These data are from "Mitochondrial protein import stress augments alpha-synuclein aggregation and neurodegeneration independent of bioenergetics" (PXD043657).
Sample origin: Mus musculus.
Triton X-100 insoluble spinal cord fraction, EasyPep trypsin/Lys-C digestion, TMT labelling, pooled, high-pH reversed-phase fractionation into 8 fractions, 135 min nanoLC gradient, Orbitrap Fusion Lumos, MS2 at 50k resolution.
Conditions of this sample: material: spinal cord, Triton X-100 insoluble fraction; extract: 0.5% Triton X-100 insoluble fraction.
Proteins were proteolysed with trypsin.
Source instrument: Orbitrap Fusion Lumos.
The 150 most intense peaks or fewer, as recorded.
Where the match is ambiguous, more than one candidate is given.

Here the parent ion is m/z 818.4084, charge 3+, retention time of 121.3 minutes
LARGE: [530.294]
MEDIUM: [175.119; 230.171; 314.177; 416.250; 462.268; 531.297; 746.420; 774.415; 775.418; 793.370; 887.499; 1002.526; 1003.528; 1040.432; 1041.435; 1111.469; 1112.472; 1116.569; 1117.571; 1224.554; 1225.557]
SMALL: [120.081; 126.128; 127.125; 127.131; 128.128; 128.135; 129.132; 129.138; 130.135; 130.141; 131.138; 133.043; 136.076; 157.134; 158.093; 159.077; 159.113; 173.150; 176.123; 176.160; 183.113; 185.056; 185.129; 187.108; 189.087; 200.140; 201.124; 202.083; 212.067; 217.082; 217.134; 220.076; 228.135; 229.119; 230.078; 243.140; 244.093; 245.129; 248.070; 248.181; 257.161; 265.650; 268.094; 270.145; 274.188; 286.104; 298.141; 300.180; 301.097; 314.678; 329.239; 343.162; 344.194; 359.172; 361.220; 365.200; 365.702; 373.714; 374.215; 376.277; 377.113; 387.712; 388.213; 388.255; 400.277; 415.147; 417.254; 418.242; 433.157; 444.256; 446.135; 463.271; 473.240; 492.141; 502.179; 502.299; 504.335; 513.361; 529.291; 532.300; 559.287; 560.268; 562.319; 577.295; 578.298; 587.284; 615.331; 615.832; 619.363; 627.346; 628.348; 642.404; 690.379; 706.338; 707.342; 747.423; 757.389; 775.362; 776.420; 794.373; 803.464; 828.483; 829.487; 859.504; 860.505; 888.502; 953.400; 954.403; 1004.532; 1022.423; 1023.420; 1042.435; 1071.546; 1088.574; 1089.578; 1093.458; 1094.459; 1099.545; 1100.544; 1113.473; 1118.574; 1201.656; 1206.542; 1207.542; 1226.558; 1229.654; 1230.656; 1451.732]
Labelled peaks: 175.119 -> y1 | 274.188 -> y2 | 361.220 -> y3 | 462.268 -> y4 | 577.295 -> y5 | 706.338 -> y6 | 793.370 -> y7 | 953.400 -> y8 | 1040.432 -> y9 | 1111.469 -> y10 | 1224.554 -> y11 | 416.250 -> b1 | 530.294 -> b2 | 627.346 -> b3 | 774.415 -> b4 | 887.499 -> b5 | 1002.526 -> b6 | 1116.569 -> b7 | 1229.654 -> b8 | 158.093 -> y1-NH3 | 257.161 -> y2-NH3 | 344.194 -> y3-NH3 | 444.256 -> y4-H2O | 559.287 -> y5-H2O | 560.268 -> y5-NH3 | 775.362 -> y7-H2O | 1022.423 -> y9-H2O | 1093.458 -> y10-H2O | 1206.542 -> y11-H2O | 757.389 -> b4-NH3 | 1099.545 -> b7-NH3 | 388.255 -> a1 | 502.299 -> a2 | 746.420 -> a4 | 859.504 -> a5 | 1088.574 -> a7 | 1201.656 -> a8 | 157.134 -> int. IA-CO | 159.077 -> int. AS | 159.113 -> int. SV-CO | 185.129 -> int. IA | 187.108 -> int. SV | 189.087 -> int. TS | 200.140 -> int. NI-CO | 201.124 -> int. ID-CO | 202.083 -> int. DN-CO | 217.082 -> int. SE | 217.134 -> int. PF-CO | 220.076 -> int. SC(+57.02)-CO | 228.135 -> int. NI | 229.119 -> int. ID | 230.078 -> int. DN | 245.129 -> int. PF | 248.070 -> int. SC(+57.02) | 343.162 -> int. IDN | 359.172 -> int. NPF | 377.113 -> int. C(+57.02)SE | 433.157 -> int. SEDT | 473.240 -> int. PFID | 492.141 -> int. C(+57.02)SED | 587.284 -> int. PFIDN | 120.081 -> imm F | 133.043 -> imm C(cam) | 230.171 -> whole tag | 126.128 -> reporter | 127.125 -> reporter | 127.131 -> reporter | 128.128 -> reporter | 128.135 -> reporter | 129.132 -> reporter | 129.138 -> reporter | 130.135 -> reporter | 130.141 -> reporter | 131.138 -> reporter | 176.123 -> y1 iso1 | 417.254 -> b1 iso1 | 463.271 -> y4 iso1 | 531.297 -> b2 iso1 | 532.300 -> b2 iso2 | 578.298 -> y5 iso1 | 628.348 -> b3 iso1 | 707.342 -> y6 iso1 | 747.423 -> a4 iso1 | 775.418 -> b4 iso1 | 776.420 -> b4 iso2 | 794.373 -> y7 iso1 | 860.505 -> a5 iso1 | 888.502 -> b5 iso1 | 954.403 -> y8 iso1 | 1003.528 -> b6 iso1 | 1004.532 -> b6 iso2 | 1023.420 -> y9-H2O iso1 | 1041.435 -> y9 iso1 | 1042.435 -> y9 iso2 | 1089.578 -> a7 iso1 | 1094.459 -> y10-H2O iso1 | 1100.544 -> b7-NH3 iso1 | 1112.472 -> y10 iso1 | 1113.473 -> y10 iso2 | 1117.571 -> b7 iso1 | 1118.574 -> b7 iso2 | 1207.542 -> y11-H2O iso1 | 1225.557 -> y11 iso1 | 1226.558 -> y11 iso2 | 1230.656 -> b8 iso1
Interpretation: (+229.16)-WNPFIDNIIASC(+57.02)SEDTSVR 99%
Modified residues: a TMT 6/10/11-plex tag on the N-terminus and carbamidomethylation on C12 | Theoretical neutral mass: 2452.1896 Da | Precursor error: +5.6 ppm | Matched intensity: 87% | Backbone bonds with an ion: 18 of 18 | Source protein: Coronin-2B (Coro2b, Q8BH44) | Species: Mus musculus